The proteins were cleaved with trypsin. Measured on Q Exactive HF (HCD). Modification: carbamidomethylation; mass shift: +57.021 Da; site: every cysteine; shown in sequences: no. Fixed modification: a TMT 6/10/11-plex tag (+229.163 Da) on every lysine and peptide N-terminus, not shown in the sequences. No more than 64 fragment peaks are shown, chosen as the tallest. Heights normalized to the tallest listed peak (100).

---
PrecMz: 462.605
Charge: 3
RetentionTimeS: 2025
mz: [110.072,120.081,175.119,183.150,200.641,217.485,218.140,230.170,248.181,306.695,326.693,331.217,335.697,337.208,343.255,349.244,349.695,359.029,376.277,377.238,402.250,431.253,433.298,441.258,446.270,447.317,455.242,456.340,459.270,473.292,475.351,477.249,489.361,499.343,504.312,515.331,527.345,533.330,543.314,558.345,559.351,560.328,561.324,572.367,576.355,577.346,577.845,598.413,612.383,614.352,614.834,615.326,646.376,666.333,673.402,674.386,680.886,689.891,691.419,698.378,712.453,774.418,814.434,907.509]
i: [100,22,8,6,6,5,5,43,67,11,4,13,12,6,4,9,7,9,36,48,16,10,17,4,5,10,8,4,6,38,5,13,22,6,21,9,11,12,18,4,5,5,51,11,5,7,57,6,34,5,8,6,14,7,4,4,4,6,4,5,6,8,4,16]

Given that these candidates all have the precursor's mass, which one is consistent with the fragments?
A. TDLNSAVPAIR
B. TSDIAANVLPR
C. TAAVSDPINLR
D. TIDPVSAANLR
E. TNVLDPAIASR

It's C: TAAVSDPINLR.

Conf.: almost certain
Peak labels: {"y1": 175.12, "y4": 515.33, "y5": 612.38, "y5 2+": 306.70, "y7": 814.43, "b1": 331.22, "b2": 402.25, "b3": 473.29, "b4": 572.37, "b6": 774.42, "tag ion": 230.17}